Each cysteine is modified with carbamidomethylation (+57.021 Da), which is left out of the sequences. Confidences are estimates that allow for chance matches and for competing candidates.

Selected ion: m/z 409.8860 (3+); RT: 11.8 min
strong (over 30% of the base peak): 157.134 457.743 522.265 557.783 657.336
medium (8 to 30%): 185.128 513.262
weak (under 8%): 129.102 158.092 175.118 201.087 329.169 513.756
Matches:
* LAETRPEAAGGR | 90%
Neutral mass: 1226.636 Da
Order not fixed by the main ion series: T4-R5, P6-G11
Annotation:
- a(2), 157.134
- y(1)-NH3, 158.092
- y(1), 175.118
- b(2), 185.128
- internal AE, 201.087
- y(7) 2+, 329.169
- y(9) 2+, 457.743
- y(10)-H2O 2+, 513.262
- y(10)-NH3 2+, 513.756
- y(10) 2+, 522.265
- y(11) 2+, 557.783
- y(7), 657.336

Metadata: Conditions of this sample: organism: Medusavirus; material: purified virus particles; extract: whole virion proteins, tryptic digest; genome: AP018495. Proteolysis was carried out with trypsin. The instrument used was Q Exactive Plus.